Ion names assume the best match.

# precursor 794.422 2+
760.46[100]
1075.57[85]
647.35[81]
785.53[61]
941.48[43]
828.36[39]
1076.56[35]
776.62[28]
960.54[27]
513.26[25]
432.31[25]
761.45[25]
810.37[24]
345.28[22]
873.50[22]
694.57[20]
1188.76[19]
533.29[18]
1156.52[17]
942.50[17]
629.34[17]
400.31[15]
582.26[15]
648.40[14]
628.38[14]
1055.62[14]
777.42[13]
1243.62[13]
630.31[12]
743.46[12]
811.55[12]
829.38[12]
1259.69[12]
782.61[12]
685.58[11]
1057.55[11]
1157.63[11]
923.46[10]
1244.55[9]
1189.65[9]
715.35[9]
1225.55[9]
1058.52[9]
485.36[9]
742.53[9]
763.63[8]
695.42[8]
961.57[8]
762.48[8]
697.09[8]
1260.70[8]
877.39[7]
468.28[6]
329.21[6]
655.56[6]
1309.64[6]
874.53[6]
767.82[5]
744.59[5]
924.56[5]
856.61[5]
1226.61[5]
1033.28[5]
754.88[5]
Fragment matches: y3 at 345.28 | y4 at 432.31 | y5 at 533.29 | y6 at 647.35 | y7 at 760.46 | y8 at 873.50 | y9 at 960.54 | y10 at 1075.57 | y11 at 1188.76 | y12 at 1259.69 | y13²⁺ at 694.57 | b3 at 329.21 | b4 at 400.31 | b5 at 513.26 | b6 at 628.38 | b7 at 715.35 | b8 at 828.36 | b9 at 941.48 | b10 at 1055.62 | b11 at 1156.52 | b12 at 1243.62 | y6-H2O at 629.34 | y8-NH3 at 856.61 | y10-H2O at 1057.55 | b8-H2O at 810.37 | b9-H2O at 923.46 | b12-H2O at 1225.55 | a5 at 485.36 | parent-H2O²⁺ at 785.53 | y6 isotope at 648.40 | y7 isotope at 761.45 | b8-H2O isotope at 811.55 | b8 isotope at 829.38 | y8 isotope at 874.53 | y9 isotope at 961.57 | y10 isotope at 1076.56 | b11 isotope at 1157.63 | y11 isotope at 1189.65 | b12 isotope at 1244.55 | y12 isotope at 1260.70
Rank 1: AEQAIDSIINTSGLR
P(correct): 99%
Close rivals: none
Molecular formula: C66H114N20O25
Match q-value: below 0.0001

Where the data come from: The study covers Bathymodiolus thermophilus and Bathymodiolus azoricus. Experimental condition: material: gill tissue. Enzymatic digestion was performed using trypsin. Fragments were measured at unit resolution, so match them within 0.5 m/z.